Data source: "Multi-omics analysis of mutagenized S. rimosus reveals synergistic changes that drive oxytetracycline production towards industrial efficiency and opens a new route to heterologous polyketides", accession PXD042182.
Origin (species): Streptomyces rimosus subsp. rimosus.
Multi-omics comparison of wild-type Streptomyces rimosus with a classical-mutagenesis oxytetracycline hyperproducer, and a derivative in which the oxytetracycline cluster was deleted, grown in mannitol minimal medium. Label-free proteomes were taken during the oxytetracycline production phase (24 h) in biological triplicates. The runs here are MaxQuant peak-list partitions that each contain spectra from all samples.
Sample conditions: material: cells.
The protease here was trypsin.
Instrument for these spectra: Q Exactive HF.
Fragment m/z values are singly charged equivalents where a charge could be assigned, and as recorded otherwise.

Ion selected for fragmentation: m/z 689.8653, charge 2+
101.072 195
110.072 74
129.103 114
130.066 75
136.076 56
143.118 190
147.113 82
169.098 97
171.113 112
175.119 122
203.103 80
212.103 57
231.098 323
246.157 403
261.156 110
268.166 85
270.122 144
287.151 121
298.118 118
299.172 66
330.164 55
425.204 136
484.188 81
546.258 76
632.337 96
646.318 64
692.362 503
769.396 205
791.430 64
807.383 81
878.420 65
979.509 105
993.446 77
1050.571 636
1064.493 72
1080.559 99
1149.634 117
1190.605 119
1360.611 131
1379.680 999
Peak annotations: 101.07 imm. Q, 129.10 y(1)-H2O, 136.08 imm. Y, 143.12 a(2), 147.11 y(1), 171.11 b(2), 268.17 internal VPA, 299.17 b(3), 425.20 y(3), 546.26 internal PAVYD, 692.36 y(6), 791.43 y(7), 979.51 y(9), 1080.56 y(10), 1190.61 y(11)-H2O
Leading candidate: AVQTSTVPAVYDK
Estimated confidence: 99%
Mass error: +1.5 ppm; Share of listed intensity explained: 31%; Cleavages seen: 7 of 12; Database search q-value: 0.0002; From protein: (R)-specific enoyl-CoA hydratase (phaJ, A0ABY3Z7S0); Protein positions: 103-115; Observed mass: 1377.716 Da